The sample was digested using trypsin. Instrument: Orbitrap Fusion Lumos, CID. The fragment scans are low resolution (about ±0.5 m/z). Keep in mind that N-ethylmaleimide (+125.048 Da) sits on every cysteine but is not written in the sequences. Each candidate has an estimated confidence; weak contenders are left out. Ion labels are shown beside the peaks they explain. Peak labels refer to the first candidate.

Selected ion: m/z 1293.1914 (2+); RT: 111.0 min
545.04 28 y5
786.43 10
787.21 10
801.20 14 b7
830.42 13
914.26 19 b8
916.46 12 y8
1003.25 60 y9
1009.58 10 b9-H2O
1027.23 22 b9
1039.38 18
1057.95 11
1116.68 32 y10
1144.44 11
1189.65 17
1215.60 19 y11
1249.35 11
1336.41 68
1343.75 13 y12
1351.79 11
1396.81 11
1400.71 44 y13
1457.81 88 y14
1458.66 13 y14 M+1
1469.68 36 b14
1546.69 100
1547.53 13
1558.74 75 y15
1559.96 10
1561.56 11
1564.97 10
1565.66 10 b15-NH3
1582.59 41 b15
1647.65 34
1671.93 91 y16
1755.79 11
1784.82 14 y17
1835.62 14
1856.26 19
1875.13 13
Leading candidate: EMLQDIAILTGGQVISEELGLDLK
Certainty: 99%
Modified residues: none
Elemental formula: C113H193N27O39S
Share of listed intensity explained: 60%
Precursor neutral mass: 2584.368 Da
Order not shown by the fragments: E1-A7, E17-L19, G20-K24